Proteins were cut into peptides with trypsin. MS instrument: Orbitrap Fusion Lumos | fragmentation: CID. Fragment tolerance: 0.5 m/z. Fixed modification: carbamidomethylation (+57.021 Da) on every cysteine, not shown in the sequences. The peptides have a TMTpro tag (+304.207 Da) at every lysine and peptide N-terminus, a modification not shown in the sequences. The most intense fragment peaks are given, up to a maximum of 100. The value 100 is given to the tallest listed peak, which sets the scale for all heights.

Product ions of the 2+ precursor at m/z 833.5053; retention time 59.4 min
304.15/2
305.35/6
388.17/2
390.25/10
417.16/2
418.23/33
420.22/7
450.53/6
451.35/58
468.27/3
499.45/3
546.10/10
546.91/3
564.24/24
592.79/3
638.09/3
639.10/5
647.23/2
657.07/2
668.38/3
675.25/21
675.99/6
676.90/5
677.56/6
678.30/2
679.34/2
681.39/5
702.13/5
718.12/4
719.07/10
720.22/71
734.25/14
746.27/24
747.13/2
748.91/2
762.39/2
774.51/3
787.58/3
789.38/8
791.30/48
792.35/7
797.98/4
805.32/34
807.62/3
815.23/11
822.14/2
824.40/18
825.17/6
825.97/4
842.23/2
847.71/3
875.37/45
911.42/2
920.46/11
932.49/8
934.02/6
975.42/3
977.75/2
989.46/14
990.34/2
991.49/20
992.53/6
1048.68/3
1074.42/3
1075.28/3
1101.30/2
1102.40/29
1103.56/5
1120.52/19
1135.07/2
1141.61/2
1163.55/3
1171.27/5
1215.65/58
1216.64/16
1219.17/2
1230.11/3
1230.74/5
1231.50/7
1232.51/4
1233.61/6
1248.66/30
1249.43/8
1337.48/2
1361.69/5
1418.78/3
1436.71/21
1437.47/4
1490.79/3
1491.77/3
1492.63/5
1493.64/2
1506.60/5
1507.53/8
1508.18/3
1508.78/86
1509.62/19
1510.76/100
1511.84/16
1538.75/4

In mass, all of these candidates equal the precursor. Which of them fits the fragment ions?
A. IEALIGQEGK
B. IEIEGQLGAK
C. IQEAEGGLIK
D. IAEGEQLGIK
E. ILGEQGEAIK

Answer C: IQEAEGGLIK.

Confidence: confident
Assigned peaks: 390.25: a1, 418.23: b1, 451.35: y1, 546.10: b2, 546.91: b2 iso1, 564.24: y2, 647.23: a3, 675.25: b3, 734.25: y4, 746.27: b4, 747.13: b4 iso1, 791.30: y5, 792.35: y5 iso1, 824.40: precursor-H2O^2, 875.37: b5, 920.46: y6, 932.49: b6, 989.46: b7, 990.34: b7 iso1, 991.49: y7, 992.53: y7 iso1, 1102.40: b8, 1120.52: y8, 1215.65: b9, 1216.64: b9 iso1, 1248.66: y9